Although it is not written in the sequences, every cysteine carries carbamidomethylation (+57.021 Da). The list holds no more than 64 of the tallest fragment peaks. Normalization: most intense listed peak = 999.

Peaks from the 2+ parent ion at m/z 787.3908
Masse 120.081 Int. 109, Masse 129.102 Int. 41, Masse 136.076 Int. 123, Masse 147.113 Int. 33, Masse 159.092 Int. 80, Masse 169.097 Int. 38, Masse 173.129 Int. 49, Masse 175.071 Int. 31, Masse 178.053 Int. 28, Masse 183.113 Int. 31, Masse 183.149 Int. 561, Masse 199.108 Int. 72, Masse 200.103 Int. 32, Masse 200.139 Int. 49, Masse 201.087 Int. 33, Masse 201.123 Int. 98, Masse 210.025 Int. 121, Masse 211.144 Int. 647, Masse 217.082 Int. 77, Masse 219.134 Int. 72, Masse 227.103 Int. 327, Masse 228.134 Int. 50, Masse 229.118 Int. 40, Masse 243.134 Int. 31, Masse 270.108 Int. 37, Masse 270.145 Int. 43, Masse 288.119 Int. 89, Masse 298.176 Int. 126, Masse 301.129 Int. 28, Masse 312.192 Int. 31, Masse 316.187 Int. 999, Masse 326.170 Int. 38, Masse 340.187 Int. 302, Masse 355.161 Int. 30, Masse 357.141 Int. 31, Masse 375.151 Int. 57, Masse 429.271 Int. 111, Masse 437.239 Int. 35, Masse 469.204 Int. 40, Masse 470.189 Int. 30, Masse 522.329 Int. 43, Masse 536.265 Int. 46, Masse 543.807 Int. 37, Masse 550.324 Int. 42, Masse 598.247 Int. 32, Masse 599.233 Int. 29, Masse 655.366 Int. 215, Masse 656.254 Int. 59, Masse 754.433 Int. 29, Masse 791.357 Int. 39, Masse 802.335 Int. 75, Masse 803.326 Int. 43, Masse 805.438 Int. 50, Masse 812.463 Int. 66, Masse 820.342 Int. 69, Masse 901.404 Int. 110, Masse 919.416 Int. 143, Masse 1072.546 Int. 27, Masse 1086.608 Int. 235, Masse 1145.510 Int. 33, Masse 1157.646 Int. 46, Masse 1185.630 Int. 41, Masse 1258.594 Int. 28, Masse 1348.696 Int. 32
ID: QATADEGFVPELPLS, 90%
PTMs: none; Elemental formula: C70H108N16O25; Theoretical neutral mass: 1572.7672 Da; Precursor mass error: -0.1 ppm; Protein match: Uncharacterized protein (PLOB_00041984, A0ABN8PDR6); Residues: 319-333; Observed mass: 1572.767 Da
Identified fragments: 219.134 [y2 +LS]; 316.187 [y3 +P]; 429.271 [y4 +L]; 655.366 [y6 +PE]; 754.433 [y7 +V]; 200.103 [b2 +QA]; 820.342 [b8]; 919.416 [b9 +V]; 1145.510 [b11 +PE]; 1258.594 [b12 +L]; 201.123 [y2-H2O]; 298.176 [y3-H2O]; 355.161 [b4-NH3]; 469.204 [b5-H2O]; 470.189 [b5-NH3]; 598.247 [b6-H2O]; 599.233 [b6-NH3]; 656.254 [b7-NH3]; 802.335 [b8-H2O]; 803.326 [b8-NH3]; 901.404 [b9-H2O]; 270.108 [internal TAD-H2O]; 288.119 [internal TAD]; 326.170 [internal VPE]; 340.187 [internal PEL]; 437.239 [internal PELP]; 550.324 [internal PELPL]; 120.081 [immonium F]

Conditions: Sample source (organism): Porites lobata. The sample: material: coral fragment; extract: host S9 post-mitochondrial protein fraction, tryptic digest. For digestion, trypsin was used. Acquired on Q Exactive with HCD.